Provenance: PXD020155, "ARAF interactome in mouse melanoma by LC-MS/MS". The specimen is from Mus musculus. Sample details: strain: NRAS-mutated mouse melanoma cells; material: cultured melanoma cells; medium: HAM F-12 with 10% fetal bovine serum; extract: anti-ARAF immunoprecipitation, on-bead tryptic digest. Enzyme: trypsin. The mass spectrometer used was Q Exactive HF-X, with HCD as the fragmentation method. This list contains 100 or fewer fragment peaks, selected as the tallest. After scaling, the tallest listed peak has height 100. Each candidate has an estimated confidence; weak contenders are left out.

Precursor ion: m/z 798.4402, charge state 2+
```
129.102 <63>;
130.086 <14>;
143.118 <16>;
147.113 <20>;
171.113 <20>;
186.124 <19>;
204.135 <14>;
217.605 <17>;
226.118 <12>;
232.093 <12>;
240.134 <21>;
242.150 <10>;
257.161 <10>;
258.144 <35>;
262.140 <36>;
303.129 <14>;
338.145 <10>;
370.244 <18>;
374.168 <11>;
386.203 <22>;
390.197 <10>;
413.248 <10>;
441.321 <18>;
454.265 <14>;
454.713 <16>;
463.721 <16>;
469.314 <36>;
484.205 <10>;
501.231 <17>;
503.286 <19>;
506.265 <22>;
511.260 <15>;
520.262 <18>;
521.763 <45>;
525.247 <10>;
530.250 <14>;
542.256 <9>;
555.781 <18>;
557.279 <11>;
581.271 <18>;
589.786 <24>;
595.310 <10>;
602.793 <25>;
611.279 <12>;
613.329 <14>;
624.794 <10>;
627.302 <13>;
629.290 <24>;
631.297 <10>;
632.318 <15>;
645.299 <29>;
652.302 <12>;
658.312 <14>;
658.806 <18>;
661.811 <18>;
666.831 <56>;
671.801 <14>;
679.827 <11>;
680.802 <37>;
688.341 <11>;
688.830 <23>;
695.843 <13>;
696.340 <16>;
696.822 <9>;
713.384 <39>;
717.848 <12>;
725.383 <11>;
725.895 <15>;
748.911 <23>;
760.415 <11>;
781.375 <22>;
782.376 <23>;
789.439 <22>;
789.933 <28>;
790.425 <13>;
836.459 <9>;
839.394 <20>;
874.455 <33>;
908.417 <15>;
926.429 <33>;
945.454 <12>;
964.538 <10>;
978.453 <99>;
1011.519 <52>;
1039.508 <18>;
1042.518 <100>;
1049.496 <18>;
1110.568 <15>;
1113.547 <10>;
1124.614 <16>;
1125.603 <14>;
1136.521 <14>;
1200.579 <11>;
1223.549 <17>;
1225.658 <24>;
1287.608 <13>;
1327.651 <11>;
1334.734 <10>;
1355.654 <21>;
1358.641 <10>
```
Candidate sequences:
1) VASLTLHNKELQDK (very high)
Modified residues: none; Molecular formula: C69H118N20O23; Theoretical neutral mass: 1594.8679 Da; Mass error: -1.3 ppm; Bond coverage: 13 of 13; Protein's organism: Mus musculus
Labelled peaks: 129.102: y_1-H2O | 130.086: y_1-NH3 | 143.118: a_2 | 147.113: y_1 | 171.113: b_2 | 240.134: b_3-H2O | 258.144: b_3 | 262.140: y_2 | 390.197: y_3 | 454.265: b_5-H2O | 503.286: y_4 | 506.265: y_8^2 | 613.329: y_10^2 | 632.318: y_5 | 713.384: y_12^2 | 725.383: b_13^2 | 748.911: y_13^2 | 760.415: y_6 | 789.439: precursor-H2O^2 | 789.933: precursor-NH3^2 | 836.459: b_8 | 874.455: y_7 | 1011.519: y_8 | 1124.614: y_9 | 1225.658: y_10 | 1334.734: b_12
Apparently also in the isolation window: SSGAASSAPGGGDGVEYK [z=2] - 232.093: b_3 | 303.129: b_4 | 374.168: b_5 | 595.310: y_5 | 978.453: y_10 | 1136.521: y_12 | 1223.549: y_13